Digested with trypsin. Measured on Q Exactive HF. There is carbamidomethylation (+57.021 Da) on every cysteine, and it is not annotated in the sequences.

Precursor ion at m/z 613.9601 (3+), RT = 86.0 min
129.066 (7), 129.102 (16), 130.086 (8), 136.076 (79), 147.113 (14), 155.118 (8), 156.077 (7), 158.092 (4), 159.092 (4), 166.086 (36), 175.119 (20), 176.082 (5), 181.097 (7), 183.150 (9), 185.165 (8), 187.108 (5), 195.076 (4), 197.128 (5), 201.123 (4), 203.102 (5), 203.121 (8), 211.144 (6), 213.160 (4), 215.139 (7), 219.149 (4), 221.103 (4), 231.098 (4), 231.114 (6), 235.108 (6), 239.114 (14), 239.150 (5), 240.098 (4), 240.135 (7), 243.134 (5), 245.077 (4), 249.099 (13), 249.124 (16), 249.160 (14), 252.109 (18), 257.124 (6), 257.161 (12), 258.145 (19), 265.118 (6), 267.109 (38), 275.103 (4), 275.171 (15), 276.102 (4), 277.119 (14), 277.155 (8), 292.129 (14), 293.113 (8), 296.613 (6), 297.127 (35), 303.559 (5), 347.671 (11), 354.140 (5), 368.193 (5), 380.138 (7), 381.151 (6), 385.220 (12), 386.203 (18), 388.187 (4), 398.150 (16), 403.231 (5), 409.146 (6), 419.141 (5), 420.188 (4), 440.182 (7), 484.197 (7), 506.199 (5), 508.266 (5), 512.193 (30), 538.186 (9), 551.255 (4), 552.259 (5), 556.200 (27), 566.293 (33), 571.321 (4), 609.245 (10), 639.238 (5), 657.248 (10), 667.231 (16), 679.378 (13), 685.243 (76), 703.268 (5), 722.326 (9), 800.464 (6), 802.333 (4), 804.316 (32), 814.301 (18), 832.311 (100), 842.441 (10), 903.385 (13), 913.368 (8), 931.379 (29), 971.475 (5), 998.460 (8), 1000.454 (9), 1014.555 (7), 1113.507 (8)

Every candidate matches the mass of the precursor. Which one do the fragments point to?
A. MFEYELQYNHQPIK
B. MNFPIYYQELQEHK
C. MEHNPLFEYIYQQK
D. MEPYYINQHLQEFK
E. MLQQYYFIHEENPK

Candidate C.

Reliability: very strong, 99%
Matched peaks:
mz,ion
129.102,y1-H2O
130.086,y1-NH3
136.076,Y immonium
147.113,y1
257.161,y2-H2O
258.145,y2-NH3
275.171,y2
296.613,b5-NH3++
380.138,b3-H2O
381.151,int. EHN
385.220,y3-H2O
386.203,y3-NH3
398.150,b3
403.231,y3
420.188,int. YQQ
440.182,int. FEY
484.197,a4
512.193,b4
566.293,y4
609.245,b5
679.378,y5
722.326,b6
842.441,y6
971.475,y7